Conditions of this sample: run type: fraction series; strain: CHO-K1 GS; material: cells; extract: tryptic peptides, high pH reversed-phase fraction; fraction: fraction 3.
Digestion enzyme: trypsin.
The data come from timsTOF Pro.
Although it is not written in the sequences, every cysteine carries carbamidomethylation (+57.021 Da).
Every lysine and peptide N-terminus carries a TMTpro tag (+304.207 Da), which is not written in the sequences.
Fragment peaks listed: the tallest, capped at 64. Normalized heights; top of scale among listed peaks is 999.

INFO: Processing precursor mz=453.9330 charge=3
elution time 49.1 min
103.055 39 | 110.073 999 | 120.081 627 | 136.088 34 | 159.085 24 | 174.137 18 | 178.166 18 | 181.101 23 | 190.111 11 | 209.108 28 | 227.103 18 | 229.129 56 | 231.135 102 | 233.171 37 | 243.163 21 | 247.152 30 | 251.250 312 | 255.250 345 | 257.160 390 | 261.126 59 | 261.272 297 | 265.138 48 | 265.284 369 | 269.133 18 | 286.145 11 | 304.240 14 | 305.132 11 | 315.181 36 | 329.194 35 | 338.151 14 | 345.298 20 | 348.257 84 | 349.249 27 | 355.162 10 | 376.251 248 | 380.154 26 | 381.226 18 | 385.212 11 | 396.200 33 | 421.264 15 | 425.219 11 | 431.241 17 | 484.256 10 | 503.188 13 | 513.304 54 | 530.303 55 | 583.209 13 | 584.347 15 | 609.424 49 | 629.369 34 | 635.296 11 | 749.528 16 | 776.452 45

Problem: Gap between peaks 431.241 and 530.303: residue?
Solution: A residue mass of 99.068, that of valine (V), matches the observed gap of 99.062.

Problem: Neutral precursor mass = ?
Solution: The calculation (m/z − 1.00728) × 3 returns 1358.777 Da.

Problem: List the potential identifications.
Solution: AHAFVVQQR
Match probability: 0.98

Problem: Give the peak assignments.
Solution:
m/z 110.073: Imm-H
m/z 120.081: Imm-F
m/z 257.160: b2++
m/z 348.257: a1
m/z 376.251: b1
m/z 431.241: y3
m/z 484.256: y8-NH3++
m/z 513.304: b2
m/z 530.303: y4
m/z 584.347: b3
m/z 629.369: y5
m/z 776.452: y6

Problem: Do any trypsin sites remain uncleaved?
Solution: Zero.